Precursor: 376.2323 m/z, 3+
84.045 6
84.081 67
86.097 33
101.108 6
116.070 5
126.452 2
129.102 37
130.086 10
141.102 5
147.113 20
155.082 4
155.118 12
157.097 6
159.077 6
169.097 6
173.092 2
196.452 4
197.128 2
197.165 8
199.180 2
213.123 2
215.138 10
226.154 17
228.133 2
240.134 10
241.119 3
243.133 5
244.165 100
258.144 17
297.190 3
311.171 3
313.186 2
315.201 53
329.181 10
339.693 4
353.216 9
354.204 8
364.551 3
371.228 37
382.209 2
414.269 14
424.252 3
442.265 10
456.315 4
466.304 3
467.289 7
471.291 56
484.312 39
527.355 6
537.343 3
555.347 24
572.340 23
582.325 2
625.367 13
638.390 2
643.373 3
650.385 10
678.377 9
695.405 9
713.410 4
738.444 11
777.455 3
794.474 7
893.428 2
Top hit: KEILATGVAPK
Confidence: firm
Calculated mass: 1125.6758 Da
Bonds covered: 9 of 10
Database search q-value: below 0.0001
Stretches of unproven order: K1-E2
Fragment annotation:
84.045 6 imm E-H2O
84.081 67 imm K-NH3
86.097 33 imm L/I
101.108 6 a1
116.070 5 ?
126.452 2 ?
129.102 37 y1-H2O
130.086 10 y1-NH3
141.102 5 int. AP-CO
147.113 20 y1
155.082 4 int. AT-H2O
155.118 12 ?
157.097 6 int. GV
159.077 6 int. TG
169.097 6 int. AP
173.092 2 int. AT
196.452 4 ?
197.128 2 ?
197.165 8 ?
199.180 2 ?
213.123 2 ?
215.138 10 int. EI-CO
226.154 17 y2-H2O
228.133 2 int. GVA
240.134 10 b2-H2O
241.119 3 b2-NH3
243.133 5 int. EI
244.165 100 y2
258.144 17 b2
297.190 3 y3-H2O
311.171 3 ?
313.186 2 y7-H2O++
315.201 53 y3
329.181 10 int. ATGV
339.693 4 ?
353.216 9 b3-H2O
354.204 8 b3-NH3
364.551 3 ?
371.228 37 b3
382.209 2 ?
414.269 14 y4
424.252 3 ?
442.265 10 b9++
456.315 4 a4
466.304 3 b4-H2O
467.289 7 b4-NH3
471.291 56 y5
484.312 39 b4
527.355 6 a5
537.343 3 b5-H2O
555.347 24 b5
572.340 23 y6
582.325 2 ?
625.367 13 y7-H2O
638.390 2 b6-H2O
643.373 3 y7
650.385 10 ?
678.377 9 ?
695.405 9 b7-H2O
713.410 4 b7
738.444 11 y8-H2O
777.455 3 ?
794.474 7 b8-H2O
893.428 2 ?

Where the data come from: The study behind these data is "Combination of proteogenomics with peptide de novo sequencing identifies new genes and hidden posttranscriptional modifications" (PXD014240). The sample analysed here came from Sordaria macrospora. Recorded for this sample: strain: R19027 (wild type); genotype: wild type; genome: PRJNA391581; material: mycelium; time: 7 days; medium: BMM liquid medium; method: trypsin digestion, pH 8. For digestion, trypsin was used.